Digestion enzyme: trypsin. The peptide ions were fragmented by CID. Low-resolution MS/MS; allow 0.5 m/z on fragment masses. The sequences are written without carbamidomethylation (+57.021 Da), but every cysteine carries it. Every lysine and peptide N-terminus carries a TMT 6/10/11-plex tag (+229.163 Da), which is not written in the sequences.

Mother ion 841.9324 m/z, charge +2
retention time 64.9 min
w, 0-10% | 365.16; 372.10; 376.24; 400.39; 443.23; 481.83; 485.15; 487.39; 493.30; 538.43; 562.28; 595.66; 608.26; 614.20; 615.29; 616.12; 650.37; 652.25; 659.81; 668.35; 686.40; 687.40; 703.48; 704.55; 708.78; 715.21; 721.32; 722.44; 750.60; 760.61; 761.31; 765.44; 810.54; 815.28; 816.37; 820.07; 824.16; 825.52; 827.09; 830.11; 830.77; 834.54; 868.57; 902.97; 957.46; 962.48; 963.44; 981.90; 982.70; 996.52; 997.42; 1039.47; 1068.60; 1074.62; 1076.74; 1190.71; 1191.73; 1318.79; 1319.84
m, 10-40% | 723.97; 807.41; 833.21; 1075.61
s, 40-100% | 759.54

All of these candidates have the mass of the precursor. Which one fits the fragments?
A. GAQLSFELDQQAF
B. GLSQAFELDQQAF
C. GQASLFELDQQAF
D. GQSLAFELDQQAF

The answer is B, GLSQAFELDQQAF.

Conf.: 0.99
Interpreted peaks:
| m/z | ion |
|---|---|
| 608.26 | y5 |
| 615.29 | b4 |
| 616.12 | b4 isotope |
| 686.40 | b5 |
| 687.40 | b5 isotope |
| 721.32 | y6 |
| 722.44 | y6 isotope |
| 816.37 | b6-NH3 |
| 833.21 | precursor-H2O^2 |
| 962.48 | b7 |
| 963.44 | b7 isotope |
| 1075.61 | b8 |
| 1076.74 | b8 isotope |
| 1190.71 | b9 |
| 1191.73 | b9 isotope |
| 1318.79 | b10 |
| 1319.84 | b10 isotope |